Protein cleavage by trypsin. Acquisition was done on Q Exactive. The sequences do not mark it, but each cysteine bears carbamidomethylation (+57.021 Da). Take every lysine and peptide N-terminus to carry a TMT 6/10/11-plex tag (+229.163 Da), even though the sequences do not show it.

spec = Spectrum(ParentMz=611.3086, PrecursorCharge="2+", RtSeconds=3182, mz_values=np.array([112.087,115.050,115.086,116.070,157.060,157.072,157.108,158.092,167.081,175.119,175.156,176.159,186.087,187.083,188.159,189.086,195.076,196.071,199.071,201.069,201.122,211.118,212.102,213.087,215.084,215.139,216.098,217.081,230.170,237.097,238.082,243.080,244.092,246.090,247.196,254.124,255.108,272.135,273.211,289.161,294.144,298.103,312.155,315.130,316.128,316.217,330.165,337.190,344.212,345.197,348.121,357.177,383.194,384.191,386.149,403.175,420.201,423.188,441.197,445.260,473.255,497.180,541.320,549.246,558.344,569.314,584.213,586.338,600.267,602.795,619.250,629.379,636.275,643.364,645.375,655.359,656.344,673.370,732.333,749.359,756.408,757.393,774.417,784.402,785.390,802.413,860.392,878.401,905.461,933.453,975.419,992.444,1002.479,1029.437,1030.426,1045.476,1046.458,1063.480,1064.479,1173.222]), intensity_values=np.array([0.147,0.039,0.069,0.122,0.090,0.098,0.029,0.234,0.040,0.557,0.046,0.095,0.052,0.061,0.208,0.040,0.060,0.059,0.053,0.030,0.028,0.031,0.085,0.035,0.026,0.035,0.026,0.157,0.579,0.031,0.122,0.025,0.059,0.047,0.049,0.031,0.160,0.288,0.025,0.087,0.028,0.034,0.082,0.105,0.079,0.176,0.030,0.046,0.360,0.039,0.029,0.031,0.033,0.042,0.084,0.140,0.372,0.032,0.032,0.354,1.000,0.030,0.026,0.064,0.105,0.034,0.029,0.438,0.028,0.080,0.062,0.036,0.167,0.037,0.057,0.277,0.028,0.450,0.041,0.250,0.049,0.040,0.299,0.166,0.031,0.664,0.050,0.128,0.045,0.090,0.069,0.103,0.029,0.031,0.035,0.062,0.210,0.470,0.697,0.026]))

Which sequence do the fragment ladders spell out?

The precursor ion (m/z 611.3086, charge 2+) has a neutral mass of 1220.603 Da.

Take water plus a proton (19.018) as the start and read the y series from the C-terminus:
y1 175.119: +156.101 = R
y2 289.161: +114.042 = N
y3 420.201: +131.040 = M
y4 549.246: +129.045 = E
y5 636.275: +87.029 = S
y6 749.359: +113.084 = L/I
y7 878.401: +129.042 = E
Step from the final y ion to the whole peptide (MH+): 343.21 = N with the terminal +229.16

The b series goes from the N-terminus, and its starting value is a proton (1.007):
b1 344.212: +343.205 = N with the terminal +229.16
b2 473.255: +129.043 = E
b3 586.338: +113.083 = L/I
b4 673.370: +87.032 = S
b5 802.413: +129.043 = E
b6 933.453: +131.040 = M
From: last b ion; to: whole peptide (MH+ - H2O); difference: 270.15 = a gap consistent with N + R

NEISEMNR matches; calculated mass 1220.602 Da. The steps do not tell L from I, so the letters chosen there are not shown by the ladders.

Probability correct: 0.99
Matched peaks: 175.119: y1; 289.161: y2; 420.201: y3; 549.246: y4; 636.275: y5; 749.359: y6; 878.401: y7; 344.212: b1; 473.255: b2; 586.338: b3; 673.370: b4; 802.413: b5; 933.453: b6; 157.108: y1-H2O; 158.092: y1-NH3; 272.135: y2-NH3; 403.175: y3-NH3; 619.250: y5-NH3; 732.333: y6-NH3; 860.392: y7-H2O; 569.314: b3-NH3; 655.359: b4-H2O; 656.344: b4-NH3; 784.402: b5-H2O; 785.390: b5-NH3; 316.217: a1; 445.260: a2; 558.344: a3; 645.375: a4; 774.417: a5; 905.461: a6; 602.795: precursor-NH3^2; 189.086: SE-CO internal; 199.071: SE-H2O internal; 201.122: IS internal; 217.081: SE internal; 246.090: MN internal; 312.155: EIS-H2O internal; 330.165: EIS internal; 348.121: SEM internal; 112.087: imm. R-NH3; 230.170: cleaved tag